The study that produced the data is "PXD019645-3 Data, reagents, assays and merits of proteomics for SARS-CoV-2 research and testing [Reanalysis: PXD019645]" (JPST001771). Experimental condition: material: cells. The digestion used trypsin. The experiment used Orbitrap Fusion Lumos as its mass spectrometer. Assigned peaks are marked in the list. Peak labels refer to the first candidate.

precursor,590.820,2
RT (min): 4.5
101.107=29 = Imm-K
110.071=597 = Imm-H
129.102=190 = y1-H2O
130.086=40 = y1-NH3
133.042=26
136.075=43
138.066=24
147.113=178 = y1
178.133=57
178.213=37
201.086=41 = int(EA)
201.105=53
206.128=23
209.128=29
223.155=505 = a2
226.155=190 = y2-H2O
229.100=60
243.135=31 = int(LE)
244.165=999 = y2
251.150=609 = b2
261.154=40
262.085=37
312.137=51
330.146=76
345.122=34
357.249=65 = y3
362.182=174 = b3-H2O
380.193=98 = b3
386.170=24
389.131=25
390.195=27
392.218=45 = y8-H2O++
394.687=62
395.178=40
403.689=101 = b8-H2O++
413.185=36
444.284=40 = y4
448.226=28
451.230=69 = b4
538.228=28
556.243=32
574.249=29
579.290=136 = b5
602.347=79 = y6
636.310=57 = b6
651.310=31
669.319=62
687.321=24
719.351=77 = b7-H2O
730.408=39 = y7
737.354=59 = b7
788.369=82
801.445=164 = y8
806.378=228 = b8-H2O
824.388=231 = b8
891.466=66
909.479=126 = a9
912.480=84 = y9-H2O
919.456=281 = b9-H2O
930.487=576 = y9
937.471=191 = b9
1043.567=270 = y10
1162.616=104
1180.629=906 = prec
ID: HLEAQGTSLPK
Confidence: 0.99
Modifications: none
Formula: C51H85N15O17
Monoisotopic mass: 1179.6248 Da
Intensity explained: 85%
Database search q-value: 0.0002
Order not fixed by the main ion series: none